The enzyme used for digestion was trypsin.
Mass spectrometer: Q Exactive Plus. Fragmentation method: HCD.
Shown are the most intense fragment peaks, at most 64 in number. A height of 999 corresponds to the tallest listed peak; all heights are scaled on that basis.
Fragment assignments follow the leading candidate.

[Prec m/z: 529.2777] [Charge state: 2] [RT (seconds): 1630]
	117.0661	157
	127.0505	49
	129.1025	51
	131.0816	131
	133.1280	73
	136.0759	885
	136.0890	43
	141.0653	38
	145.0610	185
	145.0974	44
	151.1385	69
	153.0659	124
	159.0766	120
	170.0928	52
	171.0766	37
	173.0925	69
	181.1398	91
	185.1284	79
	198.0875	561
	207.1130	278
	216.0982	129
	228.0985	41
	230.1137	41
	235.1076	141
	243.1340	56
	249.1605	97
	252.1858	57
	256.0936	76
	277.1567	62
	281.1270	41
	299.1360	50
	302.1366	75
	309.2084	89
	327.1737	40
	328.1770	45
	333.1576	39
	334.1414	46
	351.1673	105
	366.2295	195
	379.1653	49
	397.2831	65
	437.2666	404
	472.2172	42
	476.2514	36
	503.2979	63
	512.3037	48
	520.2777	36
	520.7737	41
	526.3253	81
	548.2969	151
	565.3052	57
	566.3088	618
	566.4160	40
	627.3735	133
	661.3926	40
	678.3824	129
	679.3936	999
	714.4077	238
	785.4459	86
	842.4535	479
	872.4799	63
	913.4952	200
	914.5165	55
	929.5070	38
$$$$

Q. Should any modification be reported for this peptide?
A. Yes. To report: a SILAC label on K11.

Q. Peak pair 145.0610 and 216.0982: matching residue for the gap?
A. Gap 71.0372: alanine (A), residue mass 71.0371.

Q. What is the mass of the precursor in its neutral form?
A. 1056.541 Da, from (m/z − 1.00728) × 2.

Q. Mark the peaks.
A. y7 at 679.3936 | Y immonium at 136.0759 | y6 at 566.3088 | b3-18 at 198.0875 | y8 at 842.4535 | y5 at 437.2666 | internal-AY-28 at 207.1130 | y9 at 913.4952 | y4 at 366.2295 | b2 at 145.0610 | a2 at 117.0661 | y6-18 at 548.2969 | internal-AY at 235.1076 | internal-SA-28 at 131.0816 | b3 at 216.0982 | internal-SA at 159.0766 | a4 at 351.1673 | internal-YL-28 at 249.1605 | y3 at 309.2084 | y1-18 at 133.1280 | y1 at 151.1385 | internal-YL at 277.1567 | y2 at 252.1858 | internal-LE at 243.1340 | b4 at 379.1653 | b2-18 at 127.0505 | internal-SA-18 at 141.0653 | p-18^2+ at 520.2777

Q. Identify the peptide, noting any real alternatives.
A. GSAYLEAGGTK[Label:2H(4)] (99%)

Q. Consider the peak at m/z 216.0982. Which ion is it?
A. You are looking at b3 at m/z 216.0982, which corresponds to the first 3 residues (GSA), charge 1+.

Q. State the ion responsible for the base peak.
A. The peak at m/z 679.3936 is assigned to y7, which represents the last 7 residues (LEAGGTK), charge 1+.

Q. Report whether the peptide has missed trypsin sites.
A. Count: 0.

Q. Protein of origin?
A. Exosome complex component MTR3 (EXOSC6, Q5RKV6), residues 51 to 61.